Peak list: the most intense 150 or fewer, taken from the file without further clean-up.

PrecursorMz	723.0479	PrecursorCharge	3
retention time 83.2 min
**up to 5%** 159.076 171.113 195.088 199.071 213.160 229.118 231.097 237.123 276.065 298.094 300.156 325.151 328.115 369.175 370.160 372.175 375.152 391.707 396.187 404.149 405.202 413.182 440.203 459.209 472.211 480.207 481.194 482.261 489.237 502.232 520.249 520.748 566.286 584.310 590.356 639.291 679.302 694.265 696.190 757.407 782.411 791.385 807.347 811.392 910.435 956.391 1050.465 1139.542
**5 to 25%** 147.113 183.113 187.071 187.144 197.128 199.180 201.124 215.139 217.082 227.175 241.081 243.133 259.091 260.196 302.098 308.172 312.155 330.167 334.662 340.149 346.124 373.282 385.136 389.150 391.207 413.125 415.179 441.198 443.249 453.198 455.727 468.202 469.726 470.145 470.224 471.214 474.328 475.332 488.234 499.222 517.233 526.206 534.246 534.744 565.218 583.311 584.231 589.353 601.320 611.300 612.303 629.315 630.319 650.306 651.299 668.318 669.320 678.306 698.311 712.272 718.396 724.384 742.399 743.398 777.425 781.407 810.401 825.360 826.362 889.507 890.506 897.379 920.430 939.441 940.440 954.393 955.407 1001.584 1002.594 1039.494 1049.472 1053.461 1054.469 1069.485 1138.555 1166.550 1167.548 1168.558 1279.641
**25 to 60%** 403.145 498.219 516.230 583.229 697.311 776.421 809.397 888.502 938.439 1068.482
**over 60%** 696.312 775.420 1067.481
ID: LGHC[+57.0215]DLIEEVLIGEDTLIK
How sure: 99%
Modifications: carbamidomethylation on C4 | Molecular formula: C95H159N23O32S | Monoisotopic mass: 2166.1242 Da | Mass error: -1.1 ppm | Explained intensity: 72% | Cleavages seen: 17 of 18 | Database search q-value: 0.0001 | Species: Madurella mycetomatis | Order not shown by the fragments: L1-G2
Peak labels: 147.113: y1, 159.076: int GE-28, 171.113: b2, 187.071: int GE, 187.144: y3^2+, 195.088: int GH, 197.128: int TL-18, 199.071: int DT-18, 199.180: int LI-28, 201.124: int DL-28, 213.160: int VL, 215.139: int TL, 217.082: int DT, 227.175: int LI, 229.118: int DL, 231.097: int EE-28, 241.081: int EE-18, 243.133: int IE, 259.091: int EE, 260.196: y2, 276.065: int C[+57.0215]D, 300.156: int IGE, 302.098: int GED, 308.172: b3, 312.155: int DTL-18, 328.115: int EDT-18, 330.167: int DTL, 346.124: int EDT, 372.175: int IEE, 373.282: y3, 389.150: int C[+57.0215]DL, 403.145: int GEDT, 404.149: int GEDT isotope, 405.202: b7^2+, 413.125: int HC[+57.0215]D, 415.179: int IGED, 443.249: int DTLI, 459.209: int EDTL, 468.202: b4, 469.726: b8^2+, 470.145: int GHC[+57.0215]D, 474.328: y4, 475.332: y4 isotope, 502.232: int C[+57.0215]DLI, 526.206: int HC[+57.0215]DL, 534.246: b9^2+, 534.744: b9^2+ isotope, 565.218: b5-18, 583.229: b5, 584.231: b5 isotope, 589.353: y5, 590.356: y5 isotope, 668.318: a6, 669.320: a6 isotope, 678.306: b6-18, 696.312: b6, 697.311: b6 isotope, 698.311: b6 2nd isotope, 718.396: y6, 757.407: y7-18, 775.420: y7, 776.421: y7 isotope, 777.425: y7 2nd isotope, 781.407: a7, 782.411: a7 isotope, 791.385: b7-18, 809.397: b7, 810.401: b7 isotope, 888.502: y8, 889.507: y8 isotope, 890.506: y8 2nd isotope, 920.430: b8-18, 938.439: b8, 939.441: b8 isotope, 940.440: b8 2nd isotope, 1001.584: y9, 1002.594: y9 isotope, 1049.472: b9-18, 1067.481: b9, 1068.482: b9 isotope, 1069.485: b9 2nd isotope, 1138.555: a10, 1166.550: b10, 1167.548: b10 isotope, 1168.558: b10 2nd isotope, 1279.641: b11

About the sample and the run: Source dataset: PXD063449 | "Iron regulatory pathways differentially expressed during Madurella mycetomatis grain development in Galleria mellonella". The sample was prepared from Madurella mycetomatis. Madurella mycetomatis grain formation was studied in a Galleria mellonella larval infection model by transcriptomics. Experimental condition: strain: MM55; material: mycelia; treatment: iron limitation; time: 7 days; medium: iron-deplete yeast nitrogen base with glucose and glutamine, pH 6.5; extract: SDS lysate, FASP tryptic digest. Cleaved with trypsin. The measurements used Q Exactive as the mass spectrometer and HCD for fragmentation.